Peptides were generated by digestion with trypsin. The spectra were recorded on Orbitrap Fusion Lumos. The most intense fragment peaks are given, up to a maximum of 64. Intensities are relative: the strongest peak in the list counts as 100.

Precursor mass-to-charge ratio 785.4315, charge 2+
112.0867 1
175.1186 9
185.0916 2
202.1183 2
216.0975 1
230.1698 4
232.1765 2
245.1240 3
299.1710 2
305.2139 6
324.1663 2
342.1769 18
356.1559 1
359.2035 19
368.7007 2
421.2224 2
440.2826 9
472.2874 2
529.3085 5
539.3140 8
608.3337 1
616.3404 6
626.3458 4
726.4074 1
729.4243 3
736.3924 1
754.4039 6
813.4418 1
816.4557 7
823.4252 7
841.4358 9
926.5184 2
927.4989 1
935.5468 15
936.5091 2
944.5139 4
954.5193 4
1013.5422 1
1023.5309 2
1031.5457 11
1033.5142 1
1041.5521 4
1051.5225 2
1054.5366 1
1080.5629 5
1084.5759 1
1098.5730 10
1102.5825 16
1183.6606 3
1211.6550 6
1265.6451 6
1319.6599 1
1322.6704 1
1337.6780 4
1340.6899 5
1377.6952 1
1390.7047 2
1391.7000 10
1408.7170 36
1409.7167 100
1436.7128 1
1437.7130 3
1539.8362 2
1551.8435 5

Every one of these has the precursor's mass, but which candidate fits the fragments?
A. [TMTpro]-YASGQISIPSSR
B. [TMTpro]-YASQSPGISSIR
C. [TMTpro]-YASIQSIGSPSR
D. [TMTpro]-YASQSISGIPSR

Answer: D
Matched fragment ions of the b and y series: 6 for A, 10 for B, 10 for C and 18 for D.

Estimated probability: 0.99
Peak labels: 359.2035: y3 | 342.1769: y3-NH3 | 1102.5825: y11 | 1031.5457: y10 | 1098.5730: b8 | 175.1186: y1 | 841.4358: b5 | 440.2826: a1 | 539.3140: b2 | 823.4252: b5-H2O | 816.4557: y8 | 305.2139: intact tag | 1211.6550: b9 | 754.4039: b4 | 616.3404: y6 | 529.3085: y5 | 1080.5629: b8-H2O | 626.3458: b3 | 944.5139: y9 | 954.5193: b6 | 1041.5521: b7 | 729.4243: y7 | 245.1240: y2-NH3 | 1183.6606: a9 | 472.2874: y4 | 936.5091: b6-H2O | 185.0916: int PS | 926.5184: a6 | 736.3924: b4-H2O | 1013.5422: y10-H2O | 813.4418: a5 | 112.0867: immonium R-NH3 | 608.3337: b3-H2O | 1084.5759: y11-H2O | 726.4074: a4 | 216.0975: int SQ